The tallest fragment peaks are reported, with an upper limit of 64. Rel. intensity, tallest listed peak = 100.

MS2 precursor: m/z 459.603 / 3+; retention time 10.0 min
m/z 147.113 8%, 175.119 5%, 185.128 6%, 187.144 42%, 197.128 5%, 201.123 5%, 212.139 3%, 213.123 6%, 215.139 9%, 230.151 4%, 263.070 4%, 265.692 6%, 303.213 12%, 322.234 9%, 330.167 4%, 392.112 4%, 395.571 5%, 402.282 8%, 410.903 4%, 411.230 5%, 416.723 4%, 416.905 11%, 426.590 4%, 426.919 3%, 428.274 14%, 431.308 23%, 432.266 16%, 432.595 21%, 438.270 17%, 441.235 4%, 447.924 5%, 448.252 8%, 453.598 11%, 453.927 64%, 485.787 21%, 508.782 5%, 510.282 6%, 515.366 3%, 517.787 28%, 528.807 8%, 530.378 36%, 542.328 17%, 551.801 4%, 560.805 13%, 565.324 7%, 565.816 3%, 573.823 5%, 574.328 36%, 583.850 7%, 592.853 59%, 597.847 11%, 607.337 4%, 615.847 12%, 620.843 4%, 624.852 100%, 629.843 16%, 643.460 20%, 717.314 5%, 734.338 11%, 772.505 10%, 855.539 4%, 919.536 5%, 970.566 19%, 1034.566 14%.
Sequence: KTIDM[Oxidation]ELVKRK (0.99)
Mods: oxidation on M5
Formula: C59H109N17O18S
Monoisotopic mass: 1375.7857 Da
Matched intensity: 78%
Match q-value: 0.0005
Taxon: Homo sapiens
Order not fixed by the main ion series: none
Assignments:
147.113: y1
187.144: internal TI-CO
197.128: internal TI-H2O
212.139: b2-H2O
213.123: b2-NH3
215.139: internal TI
230.151: b2
263.070: internal DM[Oxidation]
265.692: y4++
303.213: y2
322.234: y5++
330.167: internal TID
392.112: internal DM[Oxidation]E
416.905: y10+++
431.308: y3
438.270: prec-CH4SO+++
441.235: b4-NH3
453.598: prec-H2O+++
453.927: prec-NH3+++
485.787: y8-CH4SO++
508.782: y8-H2O++
517.787: y8++
530.378: y4
542.328: y9-CH4SO++
565.324: y9-H2O++
565.816: y9-NH3++
574.328: y9++
592.853: y10-CH4SO++
607.337: b10-NH3++
615.847: b10++
624.852: y10++
643.460: y5
717.314: b6-NH3
734.338: b6
772.505: y6
855.539: y7-CH4SO
919.536: y7
970.566: y8-CH4SO
1034.566: y8

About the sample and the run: Sample origin: Homo sapiens. Experimental condition: strain: LP-1; material: cell line MHC class I immunopeptides; extract: 35% acetonitrile C18 elution. Peptides analyzed as is, no protease digest. Mass spectrometer: Q Exactive. Fragmentation method: HCD.